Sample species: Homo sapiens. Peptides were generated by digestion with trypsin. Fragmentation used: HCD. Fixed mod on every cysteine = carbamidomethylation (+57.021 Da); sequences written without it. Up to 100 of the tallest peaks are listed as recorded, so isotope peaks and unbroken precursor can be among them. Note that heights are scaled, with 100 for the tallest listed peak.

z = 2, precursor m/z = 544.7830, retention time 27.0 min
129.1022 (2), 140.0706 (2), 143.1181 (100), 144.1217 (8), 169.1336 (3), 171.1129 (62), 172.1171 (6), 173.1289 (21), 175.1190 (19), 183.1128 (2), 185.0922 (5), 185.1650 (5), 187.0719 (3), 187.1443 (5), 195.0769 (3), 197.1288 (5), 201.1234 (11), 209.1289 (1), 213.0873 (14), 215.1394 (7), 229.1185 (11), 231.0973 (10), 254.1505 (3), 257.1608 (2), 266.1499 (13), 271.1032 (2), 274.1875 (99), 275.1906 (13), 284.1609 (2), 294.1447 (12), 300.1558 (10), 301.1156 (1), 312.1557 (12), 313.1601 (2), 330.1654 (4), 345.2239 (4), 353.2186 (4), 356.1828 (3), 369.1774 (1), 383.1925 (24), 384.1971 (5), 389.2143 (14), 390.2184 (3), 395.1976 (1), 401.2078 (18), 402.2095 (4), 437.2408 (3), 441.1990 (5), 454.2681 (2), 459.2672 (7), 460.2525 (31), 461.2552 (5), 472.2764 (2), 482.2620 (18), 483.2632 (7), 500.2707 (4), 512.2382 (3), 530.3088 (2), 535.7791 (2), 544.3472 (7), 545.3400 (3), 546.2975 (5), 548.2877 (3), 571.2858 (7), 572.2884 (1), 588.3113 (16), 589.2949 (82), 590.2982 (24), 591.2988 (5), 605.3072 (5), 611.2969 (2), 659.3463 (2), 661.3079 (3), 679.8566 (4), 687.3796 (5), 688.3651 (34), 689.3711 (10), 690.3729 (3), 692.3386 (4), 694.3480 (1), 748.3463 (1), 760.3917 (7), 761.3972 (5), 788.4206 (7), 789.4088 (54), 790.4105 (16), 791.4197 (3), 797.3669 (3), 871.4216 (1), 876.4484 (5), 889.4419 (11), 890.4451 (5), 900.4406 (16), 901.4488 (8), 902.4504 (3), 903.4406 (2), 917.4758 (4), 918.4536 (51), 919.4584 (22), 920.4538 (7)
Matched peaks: 175.1190 [y1 +R], 274.1875 [y2 +V], 389.2143 [y3 +N(deam)], 460.2525 [y4 +A], 589.2949 [y5 +E], 688.3651 [y6 +V], 789.4088 [y7 +T], 918.4536 [y8 +E], 171.1129 [b2 +AV], 300.1558 [b3 +E], 401.2078 [b4 +T], 500.2707 [b5 +V], 257.1608 [y2-NH3], 571.2858 [y5-H2O], 900.4406 [y8-H2O], 383.1925 [b4-H2O], 482.2620 [b5-H2O], 797.3669 [b8-H2O], 143.1181 [a2], 472.2764 [a5], 535.7791 [precursor-H2O++], 173.1289 [TV-CO internal], 183.1128 [TV-H2O internal], 187.0719 [AN(deam) internal], 201.1234 [TV internal], 213.0873 [ET-H2O internal], 229.1185 [VE internal], 231.0973 [ET internal], 312.1557 [VET-H2O internal], 330.1654 [VET internal], 144.1217 [a2 isotope], 172.1171 [b2 isotope], 275.1906 [y2 isotope], 313.1601 [VET-H2O internal isotope], 384.1971 [b4-H2O isotope], 390.2184 [y3 isotope], 402.2095 [b4 isotope], 461.2552 [y4 isotope], 483.2632 [b5-H2O isotope], 572.2884 [y5-H2O isotope], 590.2982 [y5 isotope], 591.2988 [y5 2nd isotope], 689.3711 [y6 isotope], 690.3729 [y6 2nd isotope], 790.4105 [y7 isotope], 791.4197 [y7 2nd isotope], 901.4488 [y8-H2O isotope], 902.4504 [y8-H2O 2nd isotope], 919.4584 [y8 isotope], 920.4538 [y8 2nd isotope]
Best hit: AVETVEAN(deam)VR [confident]
Calculated monoisotopic mass: 1087.5510 Da | Error: +0.5 ppm | Cleavages seen: 8 of 9 | Observed mass: 1087.551 Da